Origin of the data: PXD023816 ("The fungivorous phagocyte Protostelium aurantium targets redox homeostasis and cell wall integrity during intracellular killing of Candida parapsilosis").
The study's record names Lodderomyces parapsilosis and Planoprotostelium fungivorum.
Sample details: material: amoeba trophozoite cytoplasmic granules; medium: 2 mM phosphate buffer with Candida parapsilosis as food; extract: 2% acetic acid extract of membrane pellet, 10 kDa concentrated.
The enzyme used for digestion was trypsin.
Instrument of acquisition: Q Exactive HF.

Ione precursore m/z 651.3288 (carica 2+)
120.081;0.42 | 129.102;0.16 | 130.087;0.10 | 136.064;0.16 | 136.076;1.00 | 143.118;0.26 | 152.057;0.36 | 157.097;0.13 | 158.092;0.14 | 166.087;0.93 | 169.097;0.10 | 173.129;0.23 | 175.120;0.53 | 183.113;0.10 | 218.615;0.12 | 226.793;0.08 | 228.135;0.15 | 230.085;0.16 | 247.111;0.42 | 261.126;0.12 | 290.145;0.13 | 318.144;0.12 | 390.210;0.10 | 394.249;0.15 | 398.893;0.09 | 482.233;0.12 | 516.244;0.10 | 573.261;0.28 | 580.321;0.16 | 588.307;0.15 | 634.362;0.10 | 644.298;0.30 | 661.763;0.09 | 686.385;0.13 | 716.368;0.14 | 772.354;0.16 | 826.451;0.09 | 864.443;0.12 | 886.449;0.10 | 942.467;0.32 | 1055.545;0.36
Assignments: y1 at 175.120; b2 at 247.111; y10 at 1055.545; y9 at 942.467; y6 at 644.298; y5 at 573.261; y7 at 772.354; y1-NH3 at 158.092; y2 at 290.145; b2-CH4SO at 183.113; y4 at 516.244
Best hit: VM(ox)LGLQAGPEDR
Estimated probability: 99%
Modifications: oxidation on M2; Calculated mass: 1300.6445 Da; Explained intensity: 32%; Cleavages seen: 8 of 11; Order taken from the database: V1-M2, G4-L5, P9-E10